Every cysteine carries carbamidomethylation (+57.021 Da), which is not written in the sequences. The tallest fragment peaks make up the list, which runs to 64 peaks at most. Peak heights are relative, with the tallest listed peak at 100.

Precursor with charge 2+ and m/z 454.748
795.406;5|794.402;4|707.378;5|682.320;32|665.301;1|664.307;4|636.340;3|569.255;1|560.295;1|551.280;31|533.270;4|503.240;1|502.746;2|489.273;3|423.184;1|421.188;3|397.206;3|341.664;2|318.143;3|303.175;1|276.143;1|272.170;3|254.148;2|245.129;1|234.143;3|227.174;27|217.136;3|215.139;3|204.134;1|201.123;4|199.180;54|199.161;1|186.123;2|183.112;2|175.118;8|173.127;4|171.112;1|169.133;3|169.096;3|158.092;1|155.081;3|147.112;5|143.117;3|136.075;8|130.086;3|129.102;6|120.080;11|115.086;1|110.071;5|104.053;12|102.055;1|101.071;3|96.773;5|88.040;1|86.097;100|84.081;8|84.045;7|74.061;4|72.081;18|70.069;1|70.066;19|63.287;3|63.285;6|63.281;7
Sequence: LIMPGYSK, 99%
Backbone bonds with an ion: 6 of 7
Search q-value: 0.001
Residues the ladder does not order: P4-G5
Fragment assignments: 86.097 (L/I immonium), 199.180 (a2), 682.320 (y6), 551.280 (y5), 227.174 (b2), 70.066 (P immonium), 104.053 (M immonium), 84.081 (K-NH3 immonium), 136.075 (Y immonium), 129.102 (y1-H2O), 795.406 (y7), 147.112 (y1), 533.270 (y5-H2O), 664.307 (y6-H2O), 397.206 (y3), 234.143 (y2), 130.086 (y1-NH3), 155.081 (internal-PG), 217.136 (internal-IM-CO), 318.143 (internal-PGY), 341.664 (y6²⁺), 276.143 (y5²⁺), 245.129 (internal-IM)

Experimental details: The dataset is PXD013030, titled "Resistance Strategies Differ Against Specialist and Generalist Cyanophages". Sample conditions: organism: Synechococcus; treatment: cyanophage infection. Digestion of the proteins employed trypsin. Note that the data were acquired on Q Exactive with HCD fragmentation.